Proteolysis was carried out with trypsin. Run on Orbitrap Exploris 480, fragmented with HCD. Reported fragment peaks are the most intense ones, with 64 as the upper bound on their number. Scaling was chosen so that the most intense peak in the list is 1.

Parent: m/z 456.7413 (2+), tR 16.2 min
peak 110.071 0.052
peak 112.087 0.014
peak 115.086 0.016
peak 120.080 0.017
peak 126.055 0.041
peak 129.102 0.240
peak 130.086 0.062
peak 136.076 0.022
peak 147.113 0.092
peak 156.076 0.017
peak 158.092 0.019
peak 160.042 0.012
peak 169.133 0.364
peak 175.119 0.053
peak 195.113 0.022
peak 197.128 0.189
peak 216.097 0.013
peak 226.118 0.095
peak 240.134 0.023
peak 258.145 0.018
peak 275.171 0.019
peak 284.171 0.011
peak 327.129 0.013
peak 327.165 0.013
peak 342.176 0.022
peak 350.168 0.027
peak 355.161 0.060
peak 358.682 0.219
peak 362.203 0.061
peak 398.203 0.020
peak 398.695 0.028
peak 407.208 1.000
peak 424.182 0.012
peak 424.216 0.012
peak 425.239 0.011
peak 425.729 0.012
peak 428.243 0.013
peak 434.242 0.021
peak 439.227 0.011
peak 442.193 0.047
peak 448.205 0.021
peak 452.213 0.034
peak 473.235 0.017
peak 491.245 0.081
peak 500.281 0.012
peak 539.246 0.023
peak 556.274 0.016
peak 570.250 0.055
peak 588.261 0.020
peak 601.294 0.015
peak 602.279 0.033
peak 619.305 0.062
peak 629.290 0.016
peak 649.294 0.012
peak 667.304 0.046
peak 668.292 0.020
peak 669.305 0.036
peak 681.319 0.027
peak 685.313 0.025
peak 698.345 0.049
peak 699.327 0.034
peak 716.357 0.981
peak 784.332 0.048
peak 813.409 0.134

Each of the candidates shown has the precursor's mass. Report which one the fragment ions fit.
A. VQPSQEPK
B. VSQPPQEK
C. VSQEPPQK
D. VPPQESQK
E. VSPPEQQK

D (VPPQESQK). Matching the b and y ions to the spectrum gives 3 for A, 3 for B, 4 for C, 10 for D and 4 for E.

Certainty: very strong
What each peak is: 407.21 (y(7)^2) | 716.36 (y(6)) | 169.13 (a(2)) | 129.10 (y(1)-18) | 358.68 (y(6)^2) | 197.13 (b(2)) | 813.41 (y(7)) | 226.12 (internal PQ) | 147.11 (y(1)) | 491.25 (y(4)) | 130.09 (y(1)-17) | 619.31 (y(5)) | 362.20 (y(3)) | 355.16 (internal PQE) | 570.25 (internal PQESQ) | 698.35 (y(6)-18) | 442.19 (internal PQES) | 667.30 (internal PPQESQ) | 699.33 (y(6)-17) | 452.21 (internal PPQE) | 602.28 (y(5)-17) | 398.70 (y(7)-17^2) | 350.17 (y(6)-17^2) | 539.25 (internal PPQES) | 195.11 (internal PP) | 398.20 (y(7)-18^2) | 275.17 (y(2)) | 258.15 (y(2)-17) | 473.24 (y(4)-18) | 601.29 (y(5)-18) | 216.10 (internal SQ)